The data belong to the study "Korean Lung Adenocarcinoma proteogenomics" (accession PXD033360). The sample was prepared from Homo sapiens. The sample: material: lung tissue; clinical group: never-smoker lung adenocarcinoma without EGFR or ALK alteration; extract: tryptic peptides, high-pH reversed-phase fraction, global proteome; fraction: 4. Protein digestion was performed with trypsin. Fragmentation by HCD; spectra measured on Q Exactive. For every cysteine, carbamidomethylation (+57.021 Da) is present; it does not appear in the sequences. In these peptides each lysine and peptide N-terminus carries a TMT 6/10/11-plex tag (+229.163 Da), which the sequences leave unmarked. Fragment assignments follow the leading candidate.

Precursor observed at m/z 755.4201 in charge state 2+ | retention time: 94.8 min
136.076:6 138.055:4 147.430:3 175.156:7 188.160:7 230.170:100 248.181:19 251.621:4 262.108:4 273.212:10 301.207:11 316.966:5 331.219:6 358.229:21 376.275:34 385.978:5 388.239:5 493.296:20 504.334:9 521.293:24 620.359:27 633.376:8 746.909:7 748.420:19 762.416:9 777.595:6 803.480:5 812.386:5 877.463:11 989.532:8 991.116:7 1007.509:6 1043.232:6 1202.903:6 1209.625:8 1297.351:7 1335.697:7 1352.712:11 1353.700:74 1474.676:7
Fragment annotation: 376.275 [y(1) +K]; 504.334 [y(2) +Q]; 633.376 [y(3) +E]; 762.416 [y(4) +E]; 1209.625 [y(8)]; 301.207 [b(1) +A]; 358.229 [b(2) +G]; 521.293 [b(3) +Y]; 620.359 [b(4) +V]; 748.420 [b(5) +Q]; 877.463 [b(6) +E]; 273.212 [a(1)]; 493.296 [a(3)]; 746.909 [p-NH3^2+]; 136.076 [immonium Y]; 230.170 [tag ion]
First choice: AGYVQEEQK 99%
Formula: C61[13C]8H110N14[15N]2O21; Matched intensity: 59%; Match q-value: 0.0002; Protein match: Caprin-2 (CAPRIN2, Q6IMN6)